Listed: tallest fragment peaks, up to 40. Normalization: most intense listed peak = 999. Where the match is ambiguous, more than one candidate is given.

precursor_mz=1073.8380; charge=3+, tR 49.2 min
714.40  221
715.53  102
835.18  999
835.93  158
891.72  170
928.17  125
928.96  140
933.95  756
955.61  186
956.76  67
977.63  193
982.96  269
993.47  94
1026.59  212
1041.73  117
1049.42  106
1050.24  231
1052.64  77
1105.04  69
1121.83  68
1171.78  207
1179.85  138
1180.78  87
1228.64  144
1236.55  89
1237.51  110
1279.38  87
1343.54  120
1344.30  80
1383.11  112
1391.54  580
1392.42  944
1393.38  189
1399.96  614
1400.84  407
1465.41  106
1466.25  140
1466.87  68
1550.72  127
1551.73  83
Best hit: AAM(ox)FPETLDEGMQIPSTQFDAAHPTNVQR via the M+1 peak (45%); alternatively AAM(ox)FPETLDEGMQIPSTQ(deam)FDAAHPTNVQR (20%); alternatively AAM(ox)FPETLDEGMQ(deam)IPSTQFDAAHPTNVQR (15%)
Measured neutral mass: 3218.492 Da (M+1 peak)
Annotation (first sequence):
y6	714.40
y9 +AAH	993.47
y15++	835.18
y16++ +I	891.72
y17++ +Q	955.61
y19++ +GM	1049.42
y21++ +DE	1171.78
y25++	1391.54
y25+++	928.17
y26++ +F	1465.41
b14	1550.72
y11-H2O	1237.51
y13-H2O	1466.87
y6 iso1	715.53
b14 iso1	1551.73

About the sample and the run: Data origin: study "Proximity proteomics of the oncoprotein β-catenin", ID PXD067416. organism=Homo sapiens. Recorded for this sample: strain: HEK293T; material: cells, streptavidin pull-down of biotinylated proteins; genotype: BioID-CTNNB1 fusion, transient; treatment: biotin; dose: 50 µM biotin; time: 18 h biotin labelling; medium: DMEM with 10% fetal bovine serum. Peptides were generated by digestion with trypsin. Setup: LTQ Orbitrap Velos, CID. Expect fragment mass errors of up to 0.5 m/z.